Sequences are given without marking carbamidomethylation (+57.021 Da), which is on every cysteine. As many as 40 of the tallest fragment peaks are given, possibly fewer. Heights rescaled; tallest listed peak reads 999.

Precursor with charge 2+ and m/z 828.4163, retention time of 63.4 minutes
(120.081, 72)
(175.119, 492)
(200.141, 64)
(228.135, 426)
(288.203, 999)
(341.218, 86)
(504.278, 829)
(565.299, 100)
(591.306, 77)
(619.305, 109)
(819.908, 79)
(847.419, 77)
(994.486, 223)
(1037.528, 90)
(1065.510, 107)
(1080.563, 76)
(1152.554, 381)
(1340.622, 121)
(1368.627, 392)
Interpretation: LNLVEAFVEDSELR plus a sodium ion in place of a proton (+21.982 Da), site not determined
Confidence: probable, 90%
Alternative assignments: none in contention
Protein match: DNA mismatch repair protein Msh2 (Msh2, P43247)
Interpreted peaks: 288.203 [y2]; 504.278 [y4]; 175.119 [y1]; 228.135 [b2]; 1368.627 [b12]; 1152.554 [b10]; 994.486 [y8]; 619.305 [y5]; 1065.510 [y9]; 1037.528 [b9]; 341.218 [b3]; 819.908 [prec-NH3++]; 591.306 [b5]; 847.419 [y7]; 120.081 [imm(F)]; 200.141 [a2]

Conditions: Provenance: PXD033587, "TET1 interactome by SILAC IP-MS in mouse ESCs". The sample derives from Mus musculus. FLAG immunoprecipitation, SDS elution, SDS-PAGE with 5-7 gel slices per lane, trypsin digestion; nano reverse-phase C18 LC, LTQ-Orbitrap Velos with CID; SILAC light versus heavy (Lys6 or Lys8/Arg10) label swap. Sample conditions: material: embryonic stem cells; silac mix: Tet1 FLAG IP (light) vs empty vector IP (heavy). Proteins were proteolysed with trypsin. Spectra were acquired by HCD fragmentation; the instrument was LTQ Orbitrap Velos.